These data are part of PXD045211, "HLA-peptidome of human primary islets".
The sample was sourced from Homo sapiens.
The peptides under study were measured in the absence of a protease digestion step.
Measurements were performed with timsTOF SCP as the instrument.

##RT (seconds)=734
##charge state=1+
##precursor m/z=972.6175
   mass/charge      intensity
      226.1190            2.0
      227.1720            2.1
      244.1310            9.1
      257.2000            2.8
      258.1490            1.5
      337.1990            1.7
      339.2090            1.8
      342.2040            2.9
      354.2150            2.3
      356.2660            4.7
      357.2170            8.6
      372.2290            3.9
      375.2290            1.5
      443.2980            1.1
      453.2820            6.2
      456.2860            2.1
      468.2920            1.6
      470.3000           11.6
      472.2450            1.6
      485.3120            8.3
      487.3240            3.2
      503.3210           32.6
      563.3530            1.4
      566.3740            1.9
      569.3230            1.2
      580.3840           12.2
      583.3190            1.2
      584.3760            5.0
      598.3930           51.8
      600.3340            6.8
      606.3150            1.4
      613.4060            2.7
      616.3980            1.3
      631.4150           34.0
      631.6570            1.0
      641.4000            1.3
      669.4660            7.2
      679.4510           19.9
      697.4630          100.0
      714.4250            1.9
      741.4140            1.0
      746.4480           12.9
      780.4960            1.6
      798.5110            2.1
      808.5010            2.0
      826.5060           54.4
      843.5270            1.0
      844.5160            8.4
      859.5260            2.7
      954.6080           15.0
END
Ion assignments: 244.1310 [int. DK] | 257.2000 [int. KK] | 258.1490 [y2-H2O] | 342.2040 [b3] | 356.2660 [int. KKV] | 357.2170 [y3-H2O] | 372.2290 [int. DKK] | 375.2290 [y3] | 470.3000 [b4] | 485.3120 [y4-H2O] | 503.3210 [y4] | 580.3840 [b5-H2O] | 598.3930 [b5] | 613.4060 [y5-H2O] | 631.4150 [y5] | 669.4660 [a6] | 679.4510 [b6-H2O] | 697.4630 [b6] | 746.4480 [y6] | 798.5110 [a7] | 808.5010 [b7-H2O] | 826.5060 [b7] | 859.5260 [y7] | 954.6080 [precursor-H2O]
Leading candidate: ILDKKVEK - 99%
Mods: none | Theoretical neutral mass: 971.6015 Da | Error: +8.9 ppm | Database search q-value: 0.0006 | Measured neutral mass: 971.610 Da